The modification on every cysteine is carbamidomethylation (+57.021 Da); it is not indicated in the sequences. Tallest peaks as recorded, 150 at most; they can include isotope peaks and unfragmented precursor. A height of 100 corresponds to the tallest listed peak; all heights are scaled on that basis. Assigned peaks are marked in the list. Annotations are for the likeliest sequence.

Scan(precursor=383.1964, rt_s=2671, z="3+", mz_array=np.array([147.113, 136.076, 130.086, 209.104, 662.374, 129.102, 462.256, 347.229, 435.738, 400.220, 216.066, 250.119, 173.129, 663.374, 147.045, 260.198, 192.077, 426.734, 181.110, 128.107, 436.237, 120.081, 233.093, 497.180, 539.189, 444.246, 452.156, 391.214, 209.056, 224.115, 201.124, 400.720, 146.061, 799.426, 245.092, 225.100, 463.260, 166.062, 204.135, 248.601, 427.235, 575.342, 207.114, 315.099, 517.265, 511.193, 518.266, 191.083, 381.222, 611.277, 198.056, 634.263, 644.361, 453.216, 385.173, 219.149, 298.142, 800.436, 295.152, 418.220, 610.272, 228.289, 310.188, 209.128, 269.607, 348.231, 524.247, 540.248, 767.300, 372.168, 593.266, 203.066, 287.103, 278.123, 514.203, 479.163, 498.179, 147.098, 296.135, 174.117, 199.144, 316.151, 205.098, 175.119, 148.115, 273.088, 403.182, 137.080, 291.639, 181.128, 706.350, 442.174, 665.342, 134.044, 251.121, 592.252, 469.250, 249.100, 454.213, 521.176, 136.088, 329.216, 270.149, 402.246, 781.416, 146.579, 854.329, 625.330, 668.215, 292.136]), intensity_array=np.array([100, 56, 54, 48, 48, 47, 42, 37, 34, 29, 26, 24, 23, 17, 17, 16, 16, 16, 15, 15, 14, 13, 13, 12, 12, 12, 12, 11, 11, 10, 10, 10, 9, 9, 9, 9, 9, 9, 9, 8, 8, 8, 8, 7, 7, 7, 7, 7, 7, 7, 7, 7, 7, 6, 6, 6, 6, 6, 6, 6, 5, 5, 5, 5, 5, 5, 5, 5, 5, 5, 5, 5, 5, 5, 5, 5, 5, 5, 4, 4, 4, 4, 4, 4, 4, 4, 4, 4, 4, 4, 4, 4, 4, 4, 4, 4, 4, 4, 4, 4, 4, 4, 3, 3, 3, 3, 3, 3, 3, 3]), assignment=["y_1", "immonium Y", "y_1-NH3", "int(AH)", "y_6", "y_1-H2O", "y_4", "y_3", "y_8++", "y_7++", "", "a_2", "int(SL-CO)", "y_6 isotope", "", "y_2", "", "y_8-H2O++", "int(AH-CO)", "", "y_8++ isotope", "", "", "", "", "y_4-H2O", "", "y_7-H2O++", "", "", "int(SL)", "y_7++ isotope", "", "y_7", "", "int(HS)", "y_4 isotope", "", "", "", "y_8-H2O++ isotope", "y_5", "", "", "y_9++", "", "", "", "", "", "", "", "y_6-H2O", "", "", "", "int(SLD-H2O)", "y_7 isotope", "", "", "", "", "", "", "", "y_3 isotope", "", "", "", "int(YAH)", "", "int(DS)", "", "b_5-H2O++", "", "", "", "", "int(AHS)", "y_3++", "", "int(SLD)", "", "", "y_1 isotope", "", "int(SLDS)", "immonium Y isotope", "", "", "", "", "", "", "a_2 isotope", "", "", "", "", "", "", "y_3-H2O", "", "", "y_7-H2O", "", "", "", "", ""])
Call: NYAHSLDSIK
Match confidence: near certain
Error: +0.4 ppm; Intensity explained: 64%; Bond coverage: 9 of 9; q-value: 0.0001; Precursor neutral mass: 1146.567 Da

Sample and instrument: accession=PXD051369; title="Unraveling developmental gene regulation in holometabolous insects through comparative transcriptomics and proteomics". Sample source (organism): Bombyx mori. Experimental condition: material: whole animal; time: egg, freshly laid (white); stage: egg. The enzyme used for digestion was trypsin. The fragmentation method was HCD, and the measurements were made on Orbitrap Exploris 480.